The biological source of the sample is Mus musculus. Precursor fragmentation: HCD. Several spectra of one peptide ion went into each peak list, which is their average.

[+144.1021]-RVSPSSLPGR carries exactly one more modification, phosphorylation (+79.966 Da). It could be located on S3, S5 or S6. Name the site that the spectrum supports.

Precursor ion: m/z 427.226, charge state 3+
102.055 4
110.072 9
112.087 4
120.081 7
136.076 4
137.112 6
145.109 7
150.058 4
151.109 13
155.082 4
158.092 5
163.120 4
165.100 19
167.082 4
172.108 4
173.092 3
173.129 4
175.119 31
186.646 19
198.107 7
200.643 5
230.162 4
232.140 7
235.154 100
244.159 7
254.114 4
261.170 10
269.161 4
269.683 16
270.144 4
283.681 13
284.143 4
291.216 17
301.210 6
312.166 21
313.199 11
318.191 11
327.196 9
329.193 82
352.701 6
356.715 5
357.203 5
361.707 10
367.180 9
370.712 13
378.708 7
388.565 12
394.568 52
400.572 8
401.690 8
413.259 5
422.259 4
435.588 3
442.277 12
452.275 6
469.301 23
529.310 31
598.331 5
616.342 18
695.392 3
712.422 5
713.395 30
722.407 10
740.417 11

The site is S3: [+144.1021]-RVS[+79.9663]PSSLPGR. Modification at S3 explains y7 2+ at 357.203, y6 at 616.342 and y7 at 713.395; modification at S5 does not. The assignment to S3 agrees with y5 at 529.310, y6 at 616.342 and y7 at 713.395, while the assignment to S6 does not.

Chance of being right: 0.99
Fragment matches: 175.119 -> y1; 232.140 -> y2; 329.193 -> y3; 165.100 -> y3 2+; 442.277 -> y4; 529.310 -> y5; 616.342 -> y6; 713.395 -> y7; 357.203 -> y7 2+; 301.210 -> b1; 151.109 -> b1 2+; 200.643 -> b2 2+; 284.143 -> b3 2+; 158.092 -> y1-NH3; 312.166 -> y3-NH3; 598.331 -> y6-H2O; 469.301 -> b3-H3PO4; 235.154 -> b3-H3PO4 2+; 283.681 -> b4-H3PO4 2+; 327.196 -> b5-H3PO4 2+; 367.180 -> b5-H2O 2+; 740.417 -> b6-H3PO4; 370.712 -> b6-H3PO4 2+; 394.568 -> precursor-H3PO4 3+; 155.082 -> int. PG; 112.087 -> R-NH3 immonium; 145.109 -> tag ion